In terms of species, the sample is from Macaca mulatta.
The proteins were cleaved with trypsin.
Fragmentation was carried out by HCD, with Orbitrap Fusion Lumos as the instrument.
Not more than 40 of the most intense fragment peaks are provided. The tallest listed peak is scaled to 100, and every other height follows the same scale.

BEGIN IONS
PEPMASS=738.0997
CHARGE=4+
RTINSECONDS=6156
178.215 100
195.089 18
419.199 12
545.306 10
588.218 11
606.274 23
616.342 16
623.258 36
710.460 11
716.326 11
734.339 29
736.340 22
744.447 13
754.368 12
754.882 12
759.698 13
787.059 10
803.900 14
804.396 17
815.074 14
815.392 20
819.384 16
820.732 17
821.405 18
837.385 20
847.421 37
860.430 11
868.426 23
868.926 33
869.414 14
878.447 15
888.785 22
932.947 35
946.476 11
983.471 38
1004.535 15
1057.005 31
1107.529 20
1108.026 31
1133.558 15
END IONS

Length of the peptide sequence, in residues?
Length: 26 residues.

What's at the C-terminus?
R, arginine.

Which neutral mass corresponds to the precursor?
The neutral mass is 2948.370 Da, from (m/z − 1.00728) × 4.

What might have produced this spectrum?
GHGAANDLTFTEEVDMKEMEKALQER
Probability correct: 99%
Other contenders: none

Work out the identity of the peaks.
- 195.09: b2
- 419.20: b9++
- 545.31: y4
- 606.27: b17+++
- 616.34: y5
- 623.26: b7
- 736.34: b8
- 744.45: y6
- 754.37: y12++
- 803.90: y13++
- 804.40: y13++ isotope
- 819.38: b9-H2O
- 837.39: b9
- 868.43: y14++
- 868.93: y14++ isotope
- 932.95: y15++
- 983.47: y16++
- 1004.54: y8
- 1057.01: y17++
- 1107.53: y18++
- 1108.03: y18++ isotope
- 1133.56: y9

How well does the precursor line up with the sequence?
m/z (calc) = 738.0984; error = +1.8 ppm.

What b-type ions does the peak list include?
b2, b7, b8, b9 and b17.

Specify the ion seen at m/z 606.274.
The annotation at m/z 606.274 is b17+++, which stands for the first 17 residues (GHGAANDLTFTEEVDMK), charge 3+.